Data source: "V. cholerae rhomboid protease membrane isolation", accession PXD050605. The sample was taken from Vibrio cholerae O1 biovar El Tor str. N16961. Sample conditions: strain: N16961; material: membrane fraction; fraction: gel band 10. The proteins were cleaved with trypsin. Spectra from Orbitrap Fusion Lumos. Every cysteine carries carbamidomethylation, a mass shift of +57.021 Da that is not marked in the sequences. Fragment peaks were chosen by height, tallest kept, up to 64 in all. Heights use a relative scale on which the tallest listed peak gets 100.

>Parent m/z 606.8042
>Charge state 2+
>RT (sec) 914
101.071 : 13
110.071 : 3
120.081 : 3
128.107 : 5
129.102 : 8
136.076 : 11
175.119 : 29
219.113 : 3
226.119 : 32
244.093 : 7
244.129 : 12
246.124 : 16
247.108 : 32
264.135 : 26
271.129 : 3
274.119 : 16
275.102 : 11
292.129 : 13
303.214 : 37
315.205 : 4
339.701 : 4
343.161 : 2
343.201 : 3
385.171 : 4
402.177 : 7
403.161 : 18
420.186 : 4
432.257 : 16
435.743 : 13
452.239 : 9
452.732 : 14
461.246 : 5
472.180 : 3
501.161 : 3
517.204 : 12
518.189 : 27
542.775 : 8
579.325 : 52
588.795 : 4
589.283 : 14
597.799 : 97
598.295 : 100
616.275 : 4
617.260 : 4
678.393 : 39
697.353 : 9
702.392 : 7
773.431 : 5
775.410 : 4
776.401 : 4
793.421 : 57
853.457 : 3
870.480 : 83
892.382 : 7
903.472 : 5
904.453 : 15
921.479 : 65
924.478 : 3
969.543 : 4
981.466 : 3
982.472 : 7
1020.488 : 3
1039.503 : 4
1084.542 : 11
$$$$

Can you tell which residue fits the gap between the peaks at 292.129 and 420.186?
The match is glutamine (Q): gap 128.057, residue mass 128.059.

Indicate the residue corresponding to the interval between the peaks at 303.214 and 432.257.
The gap amounts to 129.043; the matching residue is glutamate (E) at residue mass 129.043.

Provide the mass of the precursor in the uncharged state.
1211.594 Da, i.e. (m/z − 1.00728) × 2.

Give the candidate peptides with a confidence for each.
QYQDVFEKR
How sure: firm, 99%
Alternative assignments: none found

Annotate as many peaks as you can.
101.071 a1; 120.081 immonium F; 136.076 immonium Y; 175.119 y1; 244.093 int(QD); 264.135 a2; 274.119 b2-H2O; 275.102 b2-NH3; 292.129 b2; 303.214 y2; 339.701 y5++; 343.161 int(QDV); 402.177 b3-H2O; 403.161 b3-NH3; 420.186 b3; 432.257 y3; 452.239 y7-H2O++; 452.732 y7-NH3++; 461.246 y7++; 517.204 b4-H2O; 518.189 b4-NH3; 542.775 y8++; 579.325 y4; 597.799 parent-H2O++; 598.295 parent-NH3++; 616.275 b5-H2O; 617.260 b5-NH3; 678.393 y5; 775.410 y6-H2O; 776.401 y6-NH3; 793.421 y6; 892.382 b7-H2O; 903.472 y7-H2O; 904.453 y7-NH3; 921.479 y7; 1020.488 b8-H2O; 1084.542 y8

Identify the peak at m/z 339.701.
Ion: y5++. m/z: 339.701. Corresponds to the last 5 residues (VFEKR), charge 2+.